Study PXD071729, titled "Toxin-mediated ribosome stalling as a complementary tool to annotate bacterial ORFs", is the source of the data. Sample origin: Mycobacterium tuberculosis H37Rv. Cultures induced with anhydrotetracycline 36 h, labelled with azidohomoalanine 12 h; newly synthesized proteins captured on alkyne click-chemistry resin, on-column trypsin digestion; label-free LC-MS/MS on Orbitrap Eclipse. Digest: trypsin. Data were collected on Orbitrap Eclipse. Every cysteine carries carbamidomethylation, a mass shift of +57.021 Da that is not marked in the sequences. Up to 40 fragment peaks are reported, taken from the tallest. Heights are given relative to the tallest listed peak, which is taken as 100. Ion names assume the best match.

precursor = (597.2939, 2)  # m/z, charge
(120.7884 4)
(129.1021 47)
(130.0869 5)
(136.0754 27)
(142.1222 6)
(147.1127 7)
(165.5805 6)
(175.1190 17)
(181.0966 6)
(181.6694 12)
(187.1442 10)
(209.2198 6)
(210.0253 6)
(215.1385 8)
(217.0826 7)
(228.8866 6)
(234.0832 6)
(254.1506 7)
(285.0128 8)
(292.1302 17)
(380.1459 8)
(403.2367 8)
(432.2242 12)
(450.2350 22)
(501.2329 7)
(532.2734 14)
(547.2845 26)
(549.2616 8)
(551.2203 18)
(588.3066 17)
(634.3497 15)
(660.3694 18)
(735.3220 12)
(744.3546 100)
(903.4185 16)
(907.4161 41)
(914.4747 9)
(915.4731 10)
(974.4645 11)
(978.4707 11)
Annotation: 175.12 is y1, 532.27 is y4, 744.35 is y6, 907.42 is y7, 450.24 is b4, 547.28 is b5, 432.22 is b4-H2O, 501.23 is b9-H2O++, 136.08 is imm(Y)
Interpretation: GTKYPDEVER, very strong
Calculated mass: 1192.5724 Da
Mass error: +0.7 ppm
Share of listed intensity explained: 44%
Bonds covered: 5 of 9
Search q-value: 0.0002
From protein: Glutamine--fructose-6-phosphate aminotransferase [isomerizing] (glmS, P9WN49)
Protein positions: 435-444
Measured neutral mass: 1192.573 Da
Stretches of unproven order: G1-K3, E7-E9